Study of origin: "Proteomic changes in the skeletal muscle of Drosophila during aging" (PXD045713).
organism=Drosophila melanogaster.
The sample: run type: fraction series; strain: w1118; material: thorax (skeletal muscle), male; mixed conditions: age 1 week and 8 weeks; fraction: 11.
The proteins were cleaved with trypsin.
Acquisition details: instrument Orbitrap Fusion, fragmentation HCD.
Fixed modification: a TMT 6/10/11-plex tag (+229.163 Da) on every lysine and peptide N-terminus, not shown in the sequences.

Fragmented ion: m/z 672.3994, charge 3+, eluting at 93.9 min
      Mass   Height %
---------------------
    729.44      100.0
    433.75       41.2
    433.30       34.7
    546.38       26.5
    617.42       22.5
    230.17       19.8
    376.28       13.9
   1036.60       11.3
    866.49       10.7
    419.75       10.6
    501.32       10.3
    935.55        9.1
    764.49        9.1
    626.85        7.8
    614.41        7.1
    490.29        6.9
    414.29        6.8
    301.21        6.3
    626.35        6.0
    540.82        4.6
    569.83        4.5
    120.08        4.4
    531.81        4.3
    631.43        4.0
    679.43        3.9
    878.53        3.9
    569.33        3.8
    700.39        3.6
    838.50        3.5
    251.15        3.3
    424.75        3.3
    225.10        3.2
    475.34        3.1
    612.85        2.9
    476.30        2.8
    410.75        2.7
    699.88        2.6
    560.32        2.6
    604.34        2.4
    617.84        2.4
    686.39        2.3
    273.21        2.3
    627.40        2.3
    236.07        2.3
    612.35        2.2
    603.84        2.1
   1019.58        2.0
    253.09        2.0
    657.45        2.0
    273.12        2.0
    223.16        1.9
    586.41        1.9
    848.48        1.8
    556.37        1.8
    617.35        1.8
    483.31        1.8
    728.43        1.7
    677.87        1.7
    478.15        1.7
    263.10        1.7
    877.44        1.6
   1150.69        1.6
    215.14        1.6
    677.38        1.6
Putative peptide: ALSLDHLTGNFALGK
Reliability: 0.90
Next best: -
PTMs: only the fixed ones | Elemental formula: C86[13C]8H153N21[15N]2O25 | Calculated monoisotopic mass: 2014.1617 Da | Share of listed intensity explained: 88% | Backbone bonds with an ion: 14 of 14 | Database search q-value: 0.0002 | Taxon: Drosophila melanogaster | Order not fixed by the main ion series: none
Assigned peaks:
376.28 → y1
433.30 → y2
546.38 → y3
617.42 → y4
764.49 → y5
878.53 → y6
935.55 → y7
1036.60 → y8
301.21 → b1
414.29 → b2
501.32 → b3
614.41 → b4
729.44 → b5
866.49 → b6
433.75 → b6^2+
490.29 → b7^2+
540.82 → b8^2+
569.33 → b9^2+
626.35 → b10^2+
699.88 → b11^2+
1019.58 → y8-17
483.31 → b3-18
848.48 → b6-18
424.75 → b6-18^2+
531.81 → b8-18^2+
560.32 → b9-18^2+
617.35 → b10-18^2+
273.21 → a1
586.41 → a4
838.50 → a6
215.14 → int LT
223.16 → int HL-28
225.10 → int DH-28
251.15 → int HL
253.09 → int DH
273.12 → int TGN
120.08 → immonium F
230.17 → cleaved tag
569.83 → b9^2+ iso1
617.84 → b10-18^2+ iso1
626.85 → b10^2+ iso1
700.39 → b11^2+ iso1